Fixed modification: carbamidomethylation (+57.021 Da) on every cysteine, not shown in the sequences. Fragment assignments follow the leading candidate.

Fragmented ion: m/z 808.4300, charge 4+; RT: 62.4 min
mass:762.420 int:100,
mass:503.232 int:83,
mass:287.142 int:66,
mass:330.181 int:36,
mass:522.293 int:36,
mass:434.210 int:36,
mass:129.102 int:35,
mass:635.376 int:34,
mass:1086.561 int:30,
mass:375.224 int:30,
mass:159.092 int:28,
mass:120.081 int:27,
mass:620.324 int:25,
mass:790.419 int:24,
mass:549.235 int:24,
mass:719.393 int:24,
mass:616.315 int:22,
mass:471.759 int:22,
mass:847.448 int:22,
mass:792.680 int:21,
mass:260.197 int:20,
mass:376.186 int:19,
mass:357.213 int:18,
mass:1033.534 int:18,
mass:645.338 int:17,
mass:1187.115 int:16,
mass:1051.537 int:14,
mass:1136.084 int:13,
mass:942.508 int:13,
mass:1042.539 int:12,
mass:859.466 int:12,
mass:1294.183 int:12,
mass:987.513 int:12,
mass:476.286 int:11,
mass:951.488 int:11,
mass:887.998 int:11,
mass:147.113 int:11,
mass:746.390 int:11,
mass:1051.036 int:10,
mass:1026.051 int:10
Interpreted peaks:
| m/z | ion |
|---|---|
| 120.081 | Imm-F |
| 129.102 | y1-H2O |
| 147.113 | y1 |
| 159.092 | Imm-W |
| 471.759 | b9-H2O^2+ |
| 620.324 | y5 |
| 645.338 | b6 |
| 719.393 | y6 |
| 746.390 | b7 |
| 847.448 | y7 |
| 859.466 | b8 |
| 887.998 | b17^2+ |
| 942.508 | b9-H2O |
| 951.488 | y15^2+ |
| 1026.051 | b19^2+ |
| 1033.534 | y8 |
| 1042.539 | y17-NH3^2+ |
| 1051.036 | y17^2+ |
| 1051.537 | y17^2+ M+1 |
| 1086.561 | y18^2+ |
| 1136.084 | y19^2+ |
Top hit: KM[+15.9949]AQAVTLTVAQAFKVAFEFWQVSKEEK
Conf.: high, 99%
Mods: oxidation on M2; Molecular formula: C149H232N36O42S; Calculated monoisotopic mass: 3229.6846 Da; Matched intensity: 38%; Bonds covered: 14 of 27; From protein: Low density lipoprotein receptor adapter protein 1 (LDLRAP1, Q5SW96); Position in protein: 152-179; Species: Homo sapiens; Neutral mass: 3229.691 Da

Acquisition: Sample species: Homo sapiens. The digesting enzyme was trypsin. The data were collected using HCD fragmentation.